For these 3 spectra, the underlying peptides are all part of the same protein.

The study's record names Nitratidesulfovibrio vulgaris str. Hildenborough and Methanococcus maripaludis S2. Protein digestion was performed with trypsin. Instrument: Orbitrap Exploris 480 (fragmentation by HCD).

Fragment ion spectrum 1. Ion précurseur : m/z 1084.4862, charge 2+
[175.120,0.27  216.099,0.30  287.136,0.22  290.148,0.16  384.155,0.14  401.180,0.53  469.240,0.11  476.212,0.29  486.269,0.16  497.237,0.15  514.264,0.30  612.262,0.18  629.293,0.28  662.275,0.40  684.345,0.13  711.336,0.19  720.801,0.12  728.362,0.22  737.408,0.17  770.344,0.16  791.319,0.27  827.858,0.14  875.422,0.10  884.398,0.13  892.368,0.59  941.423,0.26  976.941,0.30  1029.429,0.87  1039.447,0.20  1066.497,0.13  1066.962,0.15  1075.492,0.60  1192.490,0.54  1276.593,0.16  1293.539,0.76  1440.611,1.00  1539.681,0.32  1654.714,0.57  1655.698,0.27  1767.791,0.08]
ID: TNANIDVFTYHTEGEGEDR
ID confidence: confident
Runners-up: nothing close
Ion assignments:
[175.120,0.27 [y1]  216.099,0.30 [b2]  287.136,0.22 [b3]  290.148,0.16 [y2]  384.155,0.14 [b4-NH3]  401.180,0.53 [b4]  469.240,0.11 [unknown]  476.212,0.29 [y4]  486.269,0.16 [a5]  497.237,0.15 [b5-NH3]  514.264,0.30 [b5]  612.262,0.18 [b6-NH3]  629.293,0.28 [b6]  662.275,0.40 [y6]  684.345,0.13 [unknown]  711.336,0.19 [b7-NH3]  720.801,0.12 [unknown]  728.362,0.22 [b7]  737.408,0.17 [unknown]  770.344,0.16 [y13^2]  791.319,0.27 [y7]  827.858,0.14 [y14^2]  875.422,0.10 [b8]  884.398,0.13 [y15^2]  892.368,0.59 [y8]  941.423,0.26 [y16^2]  976.941,0.30 [y17^2]  1029.429,0.87 [y9]  1039.447,0.20 [unknown]  1066.497,0.13 [unknown]  1066.962,0.15 [unknown]  1075.492,0.60 [unknown]  1192.490,0.54 [y10]  1276.593,0.16 [b11]  1293.539,0.76 [y11]  1440.611,1.00 [y12]  1539.681,0.32 [y13]  1654.714,0.57 [y14]  1655.698,0.27 [unknown]  1767.791,0.08 [y15]]

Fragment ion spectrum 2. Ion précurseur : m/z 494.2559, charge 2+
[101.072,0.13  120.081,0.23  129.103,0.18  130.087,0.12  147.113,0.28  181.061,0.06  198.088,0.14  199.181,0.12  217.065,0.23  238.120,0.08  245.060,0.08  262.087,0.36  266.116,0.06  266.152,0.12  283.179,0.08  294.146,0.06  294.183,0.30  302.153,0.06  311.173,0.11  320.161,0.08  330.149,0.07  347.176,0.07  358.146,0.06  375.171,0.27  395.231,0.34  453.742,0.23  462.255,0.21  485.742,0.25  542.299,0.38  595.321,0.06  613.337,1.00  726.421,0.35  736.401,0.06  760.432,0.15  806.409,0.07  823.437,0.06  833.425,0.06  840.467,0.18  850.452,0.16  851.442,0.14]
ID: M(ox)NIAFTFK
ID confidence: confident
Runners-up: nothing close
Ion assignments:
[101.072,0.13 [unknown]  120.081,0.23 [imm. F]  129.103,0.18 [y1-H2O]  130.087,0.12 [y1-NH3]  147.113,0.28 [y1]  181.061,0.06 [unknown]  198.088,0.14 [b2-CH4SO]  199.181,0.12 [unknown]  217.065,0.23 [unknown]  238.120,0.08 [unknown]  245.060,0.08 [b2-NH3]  262.087,0.36 [b2]  266.116,0.06 [unknown]  266.152,0.12 [unknown]  283.179,0.08 [unknown]  294.146,0.06 [unknown]  294.183,0.30 [y2]  302.153,0.06 [int. AFT-H2O]  311.173,0.11 [b3-CH4SO]  320.161,0.08 [int. AFT]  330.149,0.07 [unknown]  347.176,0.07 [a3]  358.146,0.06 [b3-NH3]  375.171,0.27 [b3]  395.231,0.34 [y3]  453.742,0.23 [unknown]  462.255,0.21 [precursor-CH4SO^2]  485.742,0.25 [precursor-NH3^2]  542.299,0.38 [y4]  595.321,0.06 [y5-H2O]  613.337,1.00 [y5]  726.421,0.35 [y6]  736.401,0.06 [unknown]  760.432,0.15 [unknown]  806.409,0.07 [unknown]  823.437,0.06 [y7-NH3]  833.425,0.06 [unknown]  840.467,0.18 [y7]  850.452,0.16 [unknown]  851.442,0.14 [unknown]]

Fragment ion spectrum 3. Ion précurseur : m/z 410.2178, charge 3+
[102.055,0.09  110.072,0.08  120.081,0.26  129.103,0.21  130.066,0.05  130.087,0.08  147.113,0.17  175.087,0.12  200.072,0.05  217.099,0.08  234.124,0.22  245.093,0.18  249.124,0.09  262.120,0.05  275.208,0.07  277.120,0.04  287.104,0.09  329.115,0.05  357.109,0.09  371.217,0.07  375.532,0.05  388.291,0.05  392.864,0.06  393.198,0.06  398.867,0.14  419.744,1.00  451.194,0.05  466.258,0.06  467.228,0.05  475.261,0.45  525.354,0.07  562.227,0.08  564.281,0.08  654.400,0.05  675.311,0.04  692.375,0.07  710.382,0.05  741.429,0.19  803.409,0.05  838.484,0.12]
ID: NFEPSEHLKK
ID confidence: confident
Runners-up: nothing close
Ion assignments:
[102.055,0.09 [imm. E]  110.072,0.08 [imm. H]  120.081,0.26 [imm. F]  129.103,0.21 [y1-H2O]  130.066,0.05 [unknown]  130.087,0.08 [y1-NH3]  147.113,0.17 [y1]  175.087,0.12 [unknown]  200.072,0.05 [unknown]  217.099,0.08 [unknown]  234.124,0.22 [a2]  245.093,0.18 [b2-NH3]  249.124,0.09 [int. FE-CO]  262.120,0.05 [b2]  275.208,0.07 [y2]  277.120,0.04 [int. FE]  287.104,0.09 [unknown]  329.115,0.05 [unknown]  357.109,0.09 [unknown]  371.217,0.07 [y6^2]  375.532,0.05 [unknown]  388.291,0.05 [y3]  392.864,0.06 [unknown]  393.198,0.06 [unknown]  398.867,0.14 [unknown]  419.744,1.00 [y7^2]  451.194,0.05 [int. PSEH]  466.258,0.06 [unknown]  467.228,0.05 [int. SEHL]  475.261,0.45 [y8-H2O^2]  525.354,0.07 [y4]  562.227,0.08 [unknown]  564.281,0.08 [int. PSEHL]  654.400,0.05 [y5]  675.311,0.04 [unknown]  692.375,0.07 [int. PSEHLK]  710.382,0.05 [unknown]  741.429,0.19 [y6]  803.409,0.05 [unknown]  838.484,0.12 [y7]]

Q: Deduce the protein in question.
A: Ribosome hibernation promoting factor (yfiA, Q72BK6, Nitratidesulfovibrio vulgaris).

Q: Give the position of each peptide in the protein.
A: MNIAFTFK (1-8), NFEPSEHLKK (9-18), TNANIDVFTYHTEGEGEDR (103-121).

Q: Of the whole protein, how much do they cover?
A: Sequence coverage is 21% (37 of 179 residues).